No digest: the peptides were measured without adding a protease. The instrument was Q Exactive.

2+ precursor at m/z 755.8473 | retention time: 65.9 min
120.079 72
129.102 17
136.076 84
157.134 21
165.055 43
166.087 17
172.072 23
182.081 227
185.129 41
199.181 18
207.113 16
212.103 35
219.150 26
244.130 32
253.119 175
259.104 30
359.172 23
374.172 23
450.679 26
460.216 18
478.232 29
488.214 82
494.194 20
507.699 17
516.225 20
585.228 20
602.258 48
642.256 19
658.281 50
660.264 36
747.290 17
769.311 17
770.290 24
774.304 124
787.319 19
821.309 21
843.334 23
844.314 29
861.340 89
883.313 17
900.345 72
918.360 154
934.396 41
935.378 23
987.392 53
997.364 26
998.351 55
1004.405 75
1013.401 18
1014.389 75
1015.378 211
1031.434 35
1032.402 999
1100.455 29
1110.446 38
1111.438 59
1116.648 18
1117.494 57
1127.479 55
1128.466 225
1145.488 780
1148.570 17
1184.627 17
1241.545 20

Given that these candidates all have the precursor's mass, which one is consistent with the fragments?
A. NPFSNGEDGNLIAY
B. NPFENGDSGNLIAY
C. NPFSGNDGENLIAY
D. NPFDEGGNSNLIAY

NPFENGDSGNLIAY, choice B.

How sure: 99%
Peaks accounted for: 182.08: y1 +Y | 253.12: y2 +A | 212.10: b2 +NP | 359.17: b3 +F | 488.21: b4 +E | 602.26: b5 +N | 774.30: b7 +GD | 861.34: b8 +S | 918.36: b9 +G | 1032.40: b10 +N | 1145.49: b11 +L | 585.23: b5-NH3 | 642.26: b6-NH3 | 843.33: b8-H2O | 844.31: b8-NH3 | 900.35: b9-H2O | 1014.39: b10-H2O | 1015.38: b10-NH3 | 1127.48: b11-H2O | 1128.47: b11-NH3 | 1241.55: b12-NH3 | 460.22: a4 | 1004.41: a10 | 1117.49: a11 | 157.13: int IA-CO | 172.07: int NG | 185.13: int IA | 259.10: int SGN | 374.17: int PFE | 660.26: int PFENGD | 120.08: imm(F) | 136.08: imm(Y)